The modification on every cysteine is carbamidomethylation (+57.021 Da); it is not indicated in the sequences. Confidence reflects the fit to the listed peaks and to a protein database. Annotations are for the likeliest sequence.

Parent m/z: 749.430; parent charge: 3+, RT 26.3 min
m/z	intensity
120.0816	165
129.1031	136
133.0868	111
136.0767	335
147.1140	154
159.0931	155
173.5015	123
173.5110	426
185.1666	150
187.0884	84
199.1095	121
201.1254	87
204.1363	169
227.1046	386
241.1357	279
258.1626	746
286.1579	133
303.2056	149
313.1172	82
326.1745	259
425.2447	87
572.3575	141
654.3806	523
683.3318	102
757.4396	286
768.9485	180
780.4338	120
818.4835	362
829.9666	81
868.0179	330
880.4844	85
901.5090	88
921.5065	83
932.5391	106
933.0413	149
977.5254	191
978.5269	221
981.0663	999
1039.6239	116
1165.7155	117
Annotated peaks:
147.1140	y1 +K
204.1363	y2 +G
303.2056	y3 +V
1165.7155	y12
768.9485	y15 2+ +EEI
818.4835	y16 2+ +V
868.0179	y17 2+ +V
932.5391	y18 2+ +E
981.0663	y19 2+ +P
654.3806	y19 3+
286.1579	b2 +WV
129.1031	y1-H2O
258.1626	a2
199.1095	internal PE-CO
227.1046	internal PE
326.1745	internal VPE
425.2447	internal VPEV
683.3318	internal PEVVEE
159.0931	immonium W
933.0413	y18 2+ M+1
Suggested sequence: WVPEVVEEIGSRPPGVLVVGK
Match probability: 90%
Elemental formula: C104H168N26O29
Intensity explained: 62%
Bonds covered: 9 of 20
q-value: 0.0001
Protein match: Uroporphyrinogen-III C-methyltransferase (MET1, P36150)
Precursor neutral mass: 2245.268 Da
Stretches of unproven order: W1-V2, E7-I9, G10-V18

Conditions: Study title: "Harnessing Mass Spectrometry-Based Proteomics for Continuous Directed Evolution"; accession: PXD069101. Sample species: Saccharomyces cerevisiae. Yeast OrthoRep populations carrying the Arabidopsis methionine synthases AtMS1 or AtMS2 were continuously evolved under rising selenomethionine in methionine-free medium. Label-free untargeted proteomics compared evolved with unevolved (starter) populations of each enzyme to assess target enzyme abundance and host methionine metabolic adaptation. Sample conditions: method: nano C18 LC, Orbitrap Fusion DDA, label-free. Peptides were generated by digestion with trypsin. Precursor fragmentation: HCD.